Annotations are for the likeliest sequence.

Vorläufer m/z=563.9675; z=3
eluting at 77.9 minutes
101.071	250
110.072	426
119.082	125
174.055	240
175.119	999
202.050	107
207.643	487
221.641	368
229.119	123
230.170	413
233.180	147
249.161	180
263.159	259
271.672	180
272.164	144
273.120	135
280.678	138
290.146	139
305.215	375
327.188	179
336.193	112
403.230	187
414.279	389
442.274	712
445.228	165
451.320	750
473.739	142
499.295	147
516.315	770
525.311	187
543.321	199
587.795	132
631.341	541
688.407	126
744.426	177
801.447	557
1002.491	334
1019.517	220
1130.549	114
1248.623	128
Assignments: immonium Q 101.071, immonium H 110.072, y1 175.119, b1 2+ 221.641, internal LD 229.119, b2-H2O 2+ 263.159, b2 2+ 272.164, y2-NH3 273.120, y2 290.146, tag ion 305.215, b3-H2O 2+ 327.188, b3 2+ 336.193, y3 403.230, a1 414.279, b1 442.274, b4 2+ 445.228, b5 2+ 473.739, y4 516.315, b2-H2O 525.311, b2 543.321, b7 2+ 587.795, y5 631.341, y6 744.426, y7 801.447, y8-NH3 1002.491, y8 1019.517, y9-NH3 1130.549, y10 1248.623
What it could be: {"[TMTpro]-HTQW[Dioxidation]GLDLLDR": "90%"}
Modified residues: a TMTpro tag on the N-terminus and dioxidation on W4
Calculated monoisotopic mass: 1688.8807 Da
Precursor error: -0.0 ppm
Bonds covered: 10 of 10
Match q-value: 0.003
Organism: Homo sapiens
Residues whose order the peaks leave open: none

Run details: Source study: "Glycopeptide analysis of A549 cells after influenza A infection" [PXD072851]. Conditions of this sample: organism: Homo sapiens; influenza A virus; strain: A549; material: cells; fraction: F14. Digestion enzyme: trypsin. Fragmentation used: HCD.